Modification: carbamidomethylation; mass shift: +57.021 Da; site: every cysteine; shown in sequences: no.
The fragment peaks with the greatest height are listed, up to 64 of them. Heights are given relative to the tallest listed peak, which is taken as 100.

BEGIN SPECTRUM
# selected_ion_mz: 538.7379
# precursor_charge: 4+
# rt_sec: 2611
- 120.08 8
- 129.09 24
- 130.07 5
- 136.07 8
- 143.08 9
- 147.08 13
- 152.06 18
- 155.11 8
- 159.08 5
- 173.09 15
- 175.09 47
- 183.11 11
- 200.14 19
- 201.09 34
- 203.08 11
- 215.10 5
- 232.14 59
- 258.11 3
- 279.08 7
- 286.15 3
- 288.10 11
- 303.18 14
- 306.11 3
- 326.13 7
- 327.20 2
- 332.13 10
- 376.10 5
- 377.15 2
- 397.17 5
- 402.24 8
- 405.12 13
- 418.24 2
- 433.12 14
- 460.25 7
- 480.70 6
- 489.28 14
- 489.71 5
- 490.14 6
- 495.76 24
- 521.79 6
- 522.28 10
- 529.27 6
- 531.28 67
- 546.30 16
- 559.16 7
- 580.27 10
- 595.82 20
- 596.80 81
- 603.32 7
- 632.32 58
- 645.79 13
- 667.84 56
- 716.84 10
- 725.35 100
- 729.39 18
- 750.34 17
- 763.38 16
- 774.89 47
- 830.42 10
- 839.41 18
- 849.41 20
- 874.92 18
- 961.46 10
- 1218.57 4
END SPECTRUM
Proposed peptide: SSMAEVDAAMAARPHS[Phospho]IDGR
Posterior probability: 0.99
Mods: phosphorylation on S16; Elemental formula: C83H139N28O33PS2; Cleavages seen: 6 of 19; Source protein: Heterogeneous nuclear ribonucleoproteins A2/B1 (HNRNPA2B1, P22626)
Peaks accounted for: 232.14 (y2 +GR); 460.25 (y4 +ID); 580.27 (y10^2); 645.79 (y11^2 +M); 306.11 (b3 +SSM); 377.15 (b4 +A); 529.27 (y5-H3PO4); 763.38 (y7-H3PO4); 495.76 (y9-H3PO4^2); 531.28 (y10-H3PO4^2); 596.80 (y11-H3PO4^2); 632.32 (y12-H3PO4^2); 667.84 (y13-H3PO4^2); 725.35 (y14-H3PO4^2); 774.89 (y15-H3PO4^2); 839.41 (y16-H3PO4^2); 874.92 (y17-H3PO4^2); 288.10 (b3-H2O); 147.08 (a2); 143.08 (int AA); 203.08 (int MA); 215.10 (int VD); 258.11 (int DAA); 332.13 (int MAE)

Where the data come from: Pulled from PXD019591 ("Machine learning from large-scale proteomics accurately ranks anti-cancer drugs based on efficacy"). organism=Homo sapiens. Proteomic and phosphoproteomic profiling of a panel of AML, esophageal and hepatocellular carcinoma cell lines, each grown in three independent cultures, to train a machine learning model that ranks anti-cancer drugs by efficacy. Runs are basal profiles without drug treatment. Urea lysis, trypsin digestion, Oasis HLB desalting, TiO2 phosphopeptide enrichment; LC-MS/MS on Dionex UltiMate 3000 with Q Exactive Plus, 60 min gradient, data-dependent HCD acquisition. Peptides were produced with trypsin as the protease. Acquired on Q Exactive Plus.